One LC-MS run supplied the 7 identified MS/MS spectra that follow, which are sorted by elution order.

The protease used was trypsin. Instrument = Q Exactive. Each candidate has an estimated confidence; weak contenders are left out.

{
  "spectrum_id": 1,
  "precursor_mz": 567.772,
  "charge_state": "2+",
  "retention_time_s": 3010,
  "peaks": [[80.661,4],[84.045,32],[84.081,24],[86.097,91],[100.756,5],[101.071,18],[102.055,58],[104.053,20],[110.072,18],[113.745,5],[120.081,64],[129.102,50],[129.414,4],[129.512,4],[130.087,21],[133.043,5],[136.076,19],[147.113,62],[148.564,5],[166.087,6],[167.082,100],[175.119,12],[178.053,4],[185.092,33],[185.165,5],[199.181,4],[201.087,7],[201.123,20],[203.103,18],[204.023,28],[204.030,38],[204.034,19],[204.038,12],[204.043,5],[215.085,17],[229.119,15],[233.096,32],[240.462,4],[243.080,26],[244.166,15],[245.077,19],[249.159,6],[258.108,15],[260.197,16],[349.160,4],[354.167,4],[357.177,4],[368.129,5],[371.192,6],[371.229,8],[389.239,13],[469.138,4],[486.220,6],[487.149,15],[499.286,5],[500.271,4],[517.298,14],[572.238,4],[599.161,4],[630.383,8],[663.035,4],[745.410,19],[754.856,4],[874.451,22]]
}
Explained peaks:
* 147.11 = y1+ +K
* 260.20 = y2+ +I
* 389.24 = y3+ +E
* 517.30 = y4+ +Q
* 630.38 = y5+ +L
* 745.41 = y6+ +D
* 874.45 = y7+ +E
* 129.10 = y1-H2O+
* 130.09 = y1-NH3+
* 371.23 = y3-H2O+
* 499.29 = y4-H2O+
* 500.27 = y4-NH3+
* 243.08 = b2-H2O+
* 487.15 = b4-H2O+
* 102.06 = a1+
* 233.10 = a2+
* 357.18 = DLQ internal
* 371.19 = LQE internal
* 486.22 = EDLQ internal
* 84.05 = imm E-H2O
* 84.08 = imm K-NH3
* 86.10 = imm L/I
* 101.07 = imm Q
* 104.05 = imm M
Match: EMEDLQEIK
Chance of being right: 99%
Stretches of unproven order: E1-M2

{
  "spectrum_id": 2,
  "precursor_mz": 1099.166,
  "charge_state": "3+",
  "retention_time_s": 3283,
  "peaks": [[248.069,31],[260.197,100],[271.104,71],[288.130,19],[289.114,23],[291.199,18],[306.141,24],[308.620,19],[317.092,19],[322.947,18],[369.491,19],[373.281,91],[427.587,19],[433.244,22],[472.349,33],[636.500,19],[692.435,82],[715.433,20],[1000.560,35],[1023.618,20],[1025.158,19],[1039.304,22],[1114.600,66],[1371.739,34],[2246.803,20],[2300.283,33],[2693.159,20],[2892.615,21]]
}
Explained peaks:
* 260.20 = y2+ +IK
* 373.28 = y3+ +I
* 472.35 = y4+ +V
* 692.44 = y6+ +GY
* 1000.56 = y9+ +NGH
* 1114.60 = y10+ +N
* 1371.74 = y13+ +SGI
* 289.11 = b3+ +SNS
* 271.10 = b3-H2O+
* 248.07 = SC[Carbamidomethyl] internal
* 433.24 = GYVI internal
Match: SNSC[Carbamidomethyl]GGGGGSFNGGQEQTNQSGINNGHGYVIIK
Chance of being right: 90%
Stretches of unproven order: S1-S3, C4-Q20, S21-I23, N25-H27, G28-Y29, I32-K33

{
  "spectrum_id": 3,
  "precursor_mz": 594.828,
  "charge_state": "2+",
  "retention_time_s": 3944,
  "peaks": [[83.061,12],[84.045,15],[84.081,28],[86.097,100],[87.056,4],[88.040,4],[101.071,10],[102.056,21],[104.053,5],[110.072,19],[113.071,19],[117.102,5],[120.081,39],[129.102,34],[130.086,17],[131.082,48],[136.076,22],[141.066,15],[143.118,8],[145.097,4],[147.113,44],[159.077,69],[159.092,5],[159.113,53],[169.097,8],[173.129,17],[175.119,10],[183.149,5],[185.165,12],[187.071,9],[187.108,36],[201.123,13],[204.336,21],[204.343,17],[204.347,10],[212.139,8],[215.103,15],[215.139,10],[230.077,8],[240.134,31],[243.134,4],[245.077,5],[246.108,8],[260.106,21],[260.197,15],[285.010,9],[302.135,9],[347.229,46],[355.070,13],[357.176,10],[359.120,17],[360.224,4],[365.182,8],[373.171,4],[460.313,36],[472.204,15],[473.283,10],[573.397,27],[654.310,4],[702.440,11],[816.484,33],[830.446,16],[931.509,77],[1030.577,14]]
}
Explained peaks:
* 147.11 = y1+ +K
* 260.20 = y2+ +L
* 347.23 = y3+ +S
* 460.31 = y4+ +L
* 573.40 = y5+ +I
* 702.44 = y6+ +E
* 816.48 = y7+ +N
* 931.51 = y8+ +D
* 1030.58 = y9+ +V
* 159.08 = b2+ +AS
* 373.17 = b4+ +VD
* 129.10 = y1-H2O+
* 130.09 = y1-NH3+
* 141.07 = b2-H2O+
* 240.13 = b3-H2O+
* 131.08 = a2+
* 159.11 = SV-CO internal
* 169.10 = SV-H2O internal
* 173.13 = LS-CO internal
* 187.11 = SV internal
* 201.12 = LS internal
* 215.10 = VD internal
* 215.14 = EI-CO internal
* 230.08 = DN internal
* 243.13 = EI internal
* 302.14 = SVD internal
* 357.18 = NEI internal
* 359.12 = DNE internal
* 472.20 = DNEI internal
* 84.05 = imm E-H2O
* 84.08 = imm K-NH3
* 86.10 = imm L/I
* 87.06 = imm N
* 88.04 = imm D
* 102.06 = imm E
Match: ASVDNEILSLK
Chance of being right: 99%
Stretches of unproven order: A1-S2

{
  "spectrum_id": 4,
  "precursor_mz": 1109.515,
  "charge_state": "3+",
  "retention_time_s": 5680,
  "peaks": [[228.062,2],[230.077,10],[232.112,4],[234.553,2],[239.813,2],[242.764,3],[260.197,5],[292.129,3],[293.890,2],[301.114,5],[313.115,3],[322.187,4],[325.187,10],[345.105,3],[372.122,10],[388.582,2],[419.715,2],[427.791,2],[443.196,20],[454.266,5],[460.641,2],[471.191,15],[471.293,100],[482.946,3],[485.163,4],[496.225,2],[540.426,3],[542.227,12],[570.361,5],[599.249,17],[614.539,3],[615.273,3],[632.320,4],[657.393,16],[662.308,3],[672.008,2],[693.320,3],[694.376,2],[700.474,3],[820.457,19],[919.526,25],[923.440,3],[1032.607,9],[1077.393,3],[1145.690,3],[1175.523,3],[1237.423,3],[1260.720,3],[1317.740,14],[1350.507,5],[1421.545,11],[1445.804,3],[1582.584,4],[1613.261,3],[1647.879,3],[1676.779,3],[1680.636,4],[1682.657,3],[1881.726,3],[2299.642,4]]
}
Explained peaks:
* 260.20 = y2+ +LK
* 471.29 = y4+ +PN
* 570.36 = y5+ +V
* 657.39 = y6+ +S
* 820.46 = y7+ +Y
* 919.53 = y8+ +V
* 1032.61 = y9+ +I
* 1145.69 = y10+ +L
* 1260.72 = y11+ +D
* 1317.74 = y12+ +G
* 1445.80 = y13+ +Q
* 230.08 = b2+ +ND
* 345.11 = b3+ +D
* 1077.39 = b9+
* 1237.42 = b10+ +C[Carbamidomethyl]
* 1350.51 = b11+ +L
* 1421.55 = b12+ +A
* 1680.64 = b14+ +C[Carbamidomethyl]V
* 1881.73 = b16+ +SN
* 454.27 = y4-NH3+
* 301.11 = QGD internal
* 325.19 = PNL internal
Match: NDDSDMVYHC[Carbamidomethyl]LAC[Carbamidomethyl]VSNQGDLIVYSVPNLK
Chance of being right: 99%
Stretches of unproven order: N1-D2, S4-H9, C13-V14, S15-N16, P26-N27, L28-K29

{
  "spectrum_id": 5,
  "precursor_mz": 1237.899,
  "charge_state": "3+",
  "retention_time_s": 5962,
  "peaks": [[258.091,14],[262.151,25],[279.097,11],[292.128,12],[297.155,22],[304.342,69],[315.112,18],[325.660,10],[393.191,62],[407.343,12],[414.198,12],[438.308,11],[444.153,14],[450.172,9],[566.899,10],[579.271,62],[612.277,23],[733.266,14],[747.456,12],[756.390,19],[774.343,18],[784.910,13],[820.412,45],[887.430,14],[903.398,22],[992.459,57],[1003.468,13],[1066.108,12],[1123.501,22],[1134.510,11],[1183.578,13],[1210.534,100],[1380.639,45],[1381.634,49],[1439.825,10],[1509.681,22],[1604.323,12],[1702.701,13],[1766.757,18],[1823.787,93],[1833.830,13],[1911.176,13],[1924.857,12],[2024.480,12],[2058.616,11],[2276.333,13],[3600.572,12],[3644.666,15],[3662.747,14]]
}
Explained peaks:
* 262.15 = y2+ +SR
* 393.19 = y3+ +M
* 579.27 = y4+ +W
* 820.41 = y6+ +QL
* 992.46 = y8+ +GD
* 1123.50 = y9+ +M
* 1210.53 = y10+ +S
* 1380.64 = y12+ +GI
* 1509.68 = y13+ +E
* 1766.76 = y15+ +PC[Carbamidomethyl]
* 1823.79 = y16+ +G
* 756.39 = b8+
* 887.43 = b9+ +M
* 1183.58 = b12+ +PAQ
* 903.40 = y16-H2O++
* 258.09 = PC[Carbamidomethyl] internal
* 292.13 = YQ internal
* 297.16 = PAQ internal
* 315.11 = GPC[Carbamidomethyl] internal
* 414.20 = NAEV internal
* 444.15 = GPC[Carbamidomethyl]E internal
* 612.28 = PAQWE internal
* 1381.63 = y12+ iso1
Match: IAGTNAEVMPAQWEYQVGPC[Carbamidomethyl]EGISMGDQLWMSR
Chance of being right: 90%
Stretches of unproven order: I1-V8, P10-Q12, W13-V17, P19-C20, G22-I23, G26-D27, Q28-L29, S32-R33

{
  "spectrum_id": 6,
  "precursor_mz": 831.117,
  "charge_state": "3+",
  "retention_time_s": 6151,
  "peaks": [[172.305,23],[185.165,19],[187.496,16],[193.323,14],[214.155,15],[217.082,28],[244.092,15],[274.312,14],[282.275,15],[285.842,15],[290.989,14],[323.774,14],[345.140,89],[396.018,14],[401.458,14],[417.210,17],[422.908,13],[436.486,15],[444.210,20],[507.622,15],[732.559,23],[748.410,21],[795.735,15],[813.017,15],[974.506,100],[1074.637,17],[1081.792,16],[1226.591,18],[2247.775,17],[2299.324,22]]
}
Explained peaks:
* 748.41 = y6+
* 974.51 = y8+ +PE
* 1226.59 = y10+ +HD
* 217.08 = b2+ +TD
* 345.14 = b3+ +Q
* 444.21 = b4+ +V
* 244.09 = DQ internal
Match: TDQVIQALVALIHDPEPEHPLR
Chance of being right: 90%
Stretches of unproven order: T1-D2, I5-I12, H13-D14, P15-E16, P17-R22

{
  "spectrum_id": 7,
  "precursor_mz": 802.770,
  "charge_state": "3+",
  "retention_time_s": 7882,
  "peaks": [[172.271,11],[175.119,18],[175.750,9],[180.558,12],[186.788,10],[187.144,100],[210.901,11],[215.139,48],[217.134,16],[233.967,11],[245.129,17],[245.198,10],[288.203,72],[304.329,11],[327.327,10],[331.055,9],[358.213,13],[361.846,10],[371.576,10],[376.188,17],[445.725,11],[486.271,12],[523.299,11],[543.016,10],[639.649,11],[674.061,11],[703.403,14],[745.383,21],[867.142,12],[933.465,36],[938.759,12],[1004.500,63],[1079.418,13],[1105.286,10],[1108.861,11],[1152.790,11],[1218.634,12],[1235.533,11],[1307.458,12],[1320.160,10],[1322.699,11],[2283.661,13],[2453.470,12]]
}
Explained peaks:
* 175.12 = y1+ +R
* 288.20 = y2+ +I
* 745.38 = y6+
* 933.47 = y8+ +TS
* 1004.50 = y9+ +A
* 1218.63 = y11+ +TI
* 215.14 = b2+ +TL
* 703.40 = b6+
* 187.14 = a2+
* 217.13 = PF-CO internal
* 245.13 = PF internal
* 358.21 = IPF internal
* 376.19 = LFD internal
* 486.27 = PFLQ internal
Match: TLFDLIPFLQTIATSNVEDIR
Chance of being right: 90%
Stretches of unproven order: T1-L2, F3-I6, P7-Q10, T11-I12, T14-S15, N16-D19